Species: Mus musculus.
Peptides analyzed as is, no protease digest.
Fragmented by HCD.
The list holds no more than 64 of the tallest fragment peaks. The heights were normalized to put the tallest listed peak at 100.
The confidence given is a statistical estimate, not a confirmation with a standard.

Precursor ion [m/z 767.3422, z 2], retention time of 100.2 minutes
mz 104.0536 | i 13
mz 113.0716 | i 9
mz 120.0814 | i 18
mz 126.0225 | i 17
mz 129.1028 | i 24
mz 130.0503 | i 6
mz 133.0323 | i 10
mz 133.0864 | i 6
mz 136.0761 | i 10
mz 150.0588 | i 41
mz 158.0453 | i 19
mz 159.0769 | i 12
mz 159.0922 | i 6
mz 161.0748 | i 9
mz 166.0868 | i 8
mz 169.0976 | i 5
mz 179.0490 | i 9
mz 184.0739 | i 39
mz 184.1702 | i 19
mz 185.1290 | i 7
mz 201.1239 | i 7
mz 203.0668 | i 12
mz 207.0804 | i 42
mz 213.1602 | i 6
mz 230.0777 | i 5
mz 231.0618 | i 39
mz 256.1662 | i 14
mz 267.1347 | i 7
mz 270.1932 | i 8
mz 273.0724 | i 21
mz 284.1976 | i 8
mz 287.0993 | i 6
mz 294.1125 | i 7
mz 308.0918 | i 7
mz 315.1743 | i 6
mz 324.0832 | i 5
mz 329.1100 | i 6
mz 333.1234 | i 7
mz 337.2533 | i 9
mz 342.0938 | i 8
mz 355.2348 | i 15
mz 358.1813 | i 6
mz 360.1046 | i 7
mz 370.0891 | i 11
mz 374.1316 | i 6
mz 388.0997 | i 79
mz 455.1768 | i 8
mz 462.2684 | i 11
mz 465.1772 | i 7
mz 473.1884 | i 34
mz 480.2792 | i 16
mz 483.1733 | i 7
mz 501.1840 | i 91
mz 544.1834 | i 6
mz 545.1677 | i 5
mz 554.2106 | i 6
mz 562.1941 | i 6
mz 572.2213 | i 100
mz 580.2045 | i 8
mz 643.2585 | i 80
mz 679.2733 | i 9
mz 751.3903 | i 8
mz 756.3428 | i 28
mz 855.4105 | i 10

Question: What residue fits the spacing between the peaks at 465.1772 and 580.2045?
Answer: The gap is 115.0273, which matches aspartate (D), residue mass 115.0269.

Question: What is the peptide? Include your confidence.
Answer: [+42.0106]-DDDIAALVVDNGSGM (0.99)

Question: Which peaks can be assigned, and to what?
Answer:
immonium M: 104.0536
a1: 130.0503
y1: 150.0588
b1: 158.0453
int. IA: 185.1290
int. DD-CO: 203.0668
y2: 207.0804
int. LV: 213.1602
int. DN: 230.0777
int. DD: 231.0618
int. IAA: 256.1662
b2: 273.0724
int. ALV: 284.1976
int. DNG: 287.0993
y3: 294.1125
y4-H2O: 333.1234
int. AALV: 355.2348
a3: 360.1046
b3-H2O: 370.0891
int. DNGS: 374.1316
b3: 388.0997
y5: 465.1772
a4: 473.1884
b4-H2O: 483.1733
b4: 501.1840
b5-H2O: 554.2106
y6-H2O: 562.1941
b5: 572.2213
y6: 580.2045
b6: 643.2585
y7: 679.2733
b7: 756.3428
b8: 855.4105